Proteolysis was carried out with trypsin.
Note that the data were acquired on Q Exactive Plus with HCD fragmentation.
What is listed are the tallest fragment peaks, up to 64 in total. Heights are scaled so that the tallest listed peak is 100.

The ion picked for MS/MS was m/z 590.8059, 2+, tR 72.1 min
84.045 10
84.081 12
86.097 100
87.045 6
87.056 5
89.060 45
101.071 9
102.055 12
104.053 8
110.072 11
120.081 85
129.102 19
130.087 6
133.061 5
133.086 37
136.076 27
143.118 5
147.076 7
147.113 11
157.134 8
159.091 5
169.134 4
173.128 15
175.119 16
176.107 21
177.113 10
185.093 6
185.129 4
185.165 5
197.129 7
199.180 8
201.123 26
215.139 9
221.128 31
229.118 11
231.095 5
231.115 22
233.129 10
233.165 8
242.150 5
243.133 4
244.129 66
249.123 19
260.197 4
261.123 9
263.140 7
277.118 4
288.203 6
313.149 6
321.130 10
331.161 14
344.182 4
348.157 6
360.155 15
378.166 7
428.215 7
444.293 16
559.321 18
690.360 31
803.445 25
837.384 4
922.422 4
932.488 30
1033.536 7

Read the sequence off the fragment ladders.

A neutral mass of 1179.597 Da follows from the precursor at m/z 590.8059 with charge 2+.

The y series is read from the C-terminus and starts from water plus a proton (19.018):
y1 175.119: +156.101 = R
y? 444.293: +269.174 = a gap that fits L/I + R (order open)
y? 559.321: +115.028 = D
y? 690.360: +131.039 = M
y? 803.445: +113.085 = L/I
y? 932.488: +129.043 = E
y? 1033.536: +101.048 = T
Gap from the last y ion to MH+: 147.07 = F

b ladder, starting at 1.007 for a proton, read from the N-terminus:
b2 249.123: +248.116 = a gap that fits F + T (order open)
b3 378.166: +129.043 = E

Partial sequence: FTELMD<269.174>R. L = Leu or Ile.

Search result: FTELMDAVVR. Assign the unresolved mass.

269.174: AVV, 269.174 by calculation
The peptide's calculated mass is 1179.596 Da.

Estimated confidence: firm, 99%
Fragment assignments: 175.119 y1, 444.293 y4, 559.321 y5, 690.360 y6, 803.445 y7, 932.488 y8, 1033.536 y9, 249.123 b2, 378.166 b3, 231.115 b2-H2O, 360.155 b3-H2O, 221.128 a2, 215.139 internal EL-CO, 243.133 internal EL, 344.182 internal TEL, 84.045 immonium E-H2O, 86.097 immonium L/I, 102.055 immonium E, 104.053 immonium M, 120.081 immonium F